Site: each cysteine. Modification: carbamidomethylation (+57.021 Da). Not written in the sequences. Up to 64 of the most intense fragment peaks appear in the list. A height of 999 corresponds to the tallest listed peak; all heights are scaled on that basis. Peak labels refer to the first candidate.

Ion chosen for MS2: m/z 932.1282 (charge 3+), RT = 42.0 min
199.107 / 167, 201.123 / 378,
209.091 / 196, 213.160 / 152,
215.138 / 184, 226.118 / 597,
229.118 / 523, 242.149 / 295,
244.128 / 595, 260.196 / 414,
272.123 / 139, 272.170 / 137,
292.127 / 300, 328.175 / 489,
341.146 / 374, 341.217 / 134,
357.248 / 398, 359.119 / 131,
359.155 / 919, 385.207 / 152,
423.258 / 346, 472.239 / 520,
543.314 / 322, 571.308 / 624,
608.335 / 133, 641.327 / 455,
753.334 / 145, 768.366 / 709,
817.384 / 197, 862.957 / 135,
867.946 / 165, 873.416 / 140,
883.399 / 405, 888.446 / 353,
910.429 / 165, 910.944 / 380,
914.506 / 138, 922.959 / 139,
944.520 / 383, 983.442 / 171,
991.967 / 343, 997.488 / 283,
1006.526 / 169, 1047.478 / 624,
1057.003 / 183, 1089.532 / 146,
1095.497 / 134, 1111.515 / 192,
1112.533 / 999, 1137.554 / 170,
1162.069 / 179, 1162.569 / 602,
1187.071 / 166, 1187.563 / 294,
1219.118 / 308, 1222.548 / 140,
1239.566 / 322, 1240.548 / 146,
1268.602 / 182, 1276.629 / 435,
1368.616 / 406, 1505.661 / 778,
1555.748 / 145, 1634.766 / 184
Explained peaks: y2 260.20, y3 423.26, y6 608.34, y7 768.37, y8 883.40, y10 1111.52, y11 1239.57, y12 1368.62, y13 1505.66, y13 2+ 753.33, y14 2+ 817.38, y16 2+ 910.43, y17 2+ 991.97, y19 2+ 1112.53, y20 2+ 1162.07, b2 244.13, b3 359.16, b4 472.24, b5 571.31, y11-NH3 1222.55, y17-NH3 2+ 983.44, y18-NH3 2+ 1047.48, b2-H2O 226.12, b3-H2O 341.15, a5 543.31, int. DL-CO 201.12, int. LV 213.16, int. DL 229.12, int. IQ 242.15, int. QY 292.13, int. VIQ 341.22
Possible sequences:
1. DKDLVIQYSVKHEQDLDCGGAYIK	firm
Molecular formula: C122H192N32O41S
Theoretical neutral mass: 2793.3643 Da
Precursor mass error: -0.6 ppm
Explained intensity: 61%
Backbone bonds with an ion: 16 of 23
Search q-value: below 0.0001
Organism: Phaeodactylum tricornutum
Observed mass: 2793.363 Da
Order taken from the database: D1-K2, I6-Q7, S9-V10, D15-L16, G19-A21, I23-K24

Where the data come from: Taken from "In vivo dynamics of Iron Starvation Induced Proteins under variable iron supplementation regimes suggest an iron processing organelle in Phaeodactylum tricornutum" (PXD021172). Taxon: Phaeodactylum tricornutum. Sample conditions: material: cells. The proteins were cleaved with trypsin. The instrument used was Q Exactive Plus.